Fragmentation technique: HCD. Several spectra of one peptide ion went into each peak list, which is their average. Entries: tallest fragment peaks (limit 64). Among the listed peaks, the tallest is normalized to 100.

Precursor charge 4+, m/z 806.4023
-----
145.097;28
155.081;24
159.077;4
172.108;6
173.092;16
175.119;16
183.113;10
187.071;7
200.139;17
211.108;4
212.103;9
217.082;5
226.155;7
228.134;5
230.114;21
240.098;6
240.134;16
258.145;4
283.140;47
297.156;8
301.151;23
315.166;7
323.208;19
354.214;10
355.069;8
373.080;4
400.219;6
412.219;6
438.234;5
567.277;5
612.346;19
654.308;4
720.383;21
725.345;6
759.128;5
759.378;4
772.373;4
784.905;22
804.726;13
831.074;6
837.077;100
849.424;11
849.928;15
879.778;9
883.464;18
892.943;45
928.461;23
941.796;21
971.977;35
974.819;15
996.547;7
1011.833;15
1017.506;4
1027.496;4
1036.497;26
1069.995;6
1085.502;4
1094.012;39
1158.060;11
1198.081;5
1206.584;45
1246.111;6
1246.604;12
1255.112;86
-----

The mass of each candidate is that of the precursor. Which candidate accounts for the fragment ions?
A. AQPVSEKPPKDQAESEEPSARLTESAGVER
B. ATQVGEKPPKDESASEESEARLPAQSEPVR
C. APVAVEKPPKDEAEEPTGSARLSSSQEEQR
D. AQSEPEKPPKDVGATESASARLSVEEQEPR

B - ATQVGEKPPKDESASEESEARLPAQSEPVR.

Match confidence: 99%
Fragment ions: 145.097 a2; 155.081 b2-18; 159.077 internal-SA; 173.092 b2; 175.119 y1; 187.071 internal-GE; 200.139 internal-QV-28; 212.103 internal-TQ-18; 217.082 internal-ES; 226.155 internal-KP; 228.134 internal-QV; 230.114 internal-TQ; 240.134 internal-EK-18; 258.145 internal-EK; 283.140 b3-18; 297.156 internal-PAQ; 301.151 b3; 315.166 internal-GEK; 323.208 internal-KPP; 354.214 y3-17; 400.219 b4; 412.219 internal-GEKP; 438.234 internal-PPKD; 567.277 internal-PPKDE; 612.346 y11^2+; 654.308 internal-PPKDES; 720.383 y13^2+; 772.373 y21^3+; 784.905 y14^2+; 804.726 y22^3+; 837.077 y23^3+; 849.424 y15^2+; 849.928 y15^2+ isotope; 879.778 y24^3+; 883.464 y8; 892.943 y16^2+; 928.461 y17^2+; 941.796 y26^3+; 971.977 y18^2+; 974.819 y27^3+; 996.547 y9; 1017.506 y28^3+; 1036.497 y19^2+; 1085.502 y20-17^2+; 1094.012 y20^2+; 1158.060 y21^2+; 1198.081 y22-17^2+; 1206.584 y22^2+; 1246.111 b24-17^2+; 1246.604 y23-17^2+; 1255.112 y23^2+